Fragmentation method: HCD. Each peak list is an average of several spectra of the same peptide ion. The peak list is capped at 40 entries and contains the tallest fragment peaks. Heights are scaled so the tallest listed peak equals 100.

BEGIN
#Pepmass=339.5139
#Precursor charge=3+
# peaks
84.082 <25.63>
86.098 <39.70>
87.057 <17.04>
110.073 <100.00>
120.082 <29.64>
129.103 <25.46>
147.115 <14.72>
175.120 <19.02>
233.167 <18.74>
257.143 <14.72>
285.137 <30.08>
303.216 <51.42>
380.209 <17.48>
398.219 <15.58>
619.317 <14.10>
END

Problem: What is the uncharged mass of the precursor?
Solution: 1015.520 Da, calculated as (m/z − 1.00728) × 3.

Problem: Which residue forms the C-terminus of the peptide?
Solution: Arginine, symbol R.

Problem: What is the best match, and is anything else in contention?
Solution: HFINSDKR [99%]

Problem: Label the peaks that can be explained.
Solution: imm. K-17 at 84.08; imm. L/I at 86.10; imm. N at 87.06; imm. H at 110.07; imm. F at 120.08; y1 at 175.12; a2 at 257.14; b2 at 285.14; y2 at 303.22; b3-18 at 380.21; b3 at 398.22; y5 at 619.32

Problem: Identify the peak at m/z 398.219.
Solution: The ion observed at m/z 398.219 is b3. It represents the first 3 residues (HFI), charge 1+.

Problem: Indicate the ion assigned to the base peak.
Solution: The peak at m/z 110.073 comes from imm. H, that is, the immonium ion of histidine.

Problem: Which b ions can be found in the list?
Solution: b2 and b3.

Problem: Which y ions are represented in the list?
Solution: y1, y2 and y5.